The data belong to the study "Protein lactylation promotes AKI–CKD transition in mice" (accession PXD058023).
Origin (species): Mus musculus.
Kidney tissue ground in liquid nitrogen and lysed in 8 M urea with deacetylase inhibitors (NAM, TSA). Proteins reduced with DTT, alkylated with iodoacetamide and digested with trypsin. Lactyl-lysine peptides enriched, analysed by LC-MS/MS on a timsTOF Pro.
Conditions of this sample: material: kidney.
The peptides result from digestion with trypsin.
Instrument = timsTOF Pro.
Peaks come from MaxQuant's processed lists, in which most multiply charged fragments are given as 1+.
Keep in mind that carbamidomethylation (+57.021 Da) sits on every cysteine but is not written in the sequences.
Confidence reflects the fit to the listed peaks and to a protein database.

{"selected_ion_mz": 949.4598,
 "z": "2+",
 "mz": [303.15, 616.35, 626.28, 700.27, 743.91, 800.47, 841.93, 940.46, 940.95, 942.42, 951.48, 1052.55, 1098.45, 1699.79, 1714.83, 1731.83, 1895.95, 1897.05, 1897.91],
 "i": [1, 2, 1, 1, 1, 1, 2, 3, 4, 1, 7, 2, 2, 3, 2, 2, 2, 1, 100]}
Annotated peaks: 303.15: y2 +HF, 616.35: y4 +VK(+86.04), 800.47: y6 +LA, 1052.55: y8 +DH, 1098.45: b9, 1714.83: b14-18, 940.46: precursor-18^2, 940.95: precursor-17^2, 1897.91: precursor
Interpretation: SLTNDWEDHLAVK(+86.04)HF (40%); else none of these (60%)
Observed mass: 1896.905 Da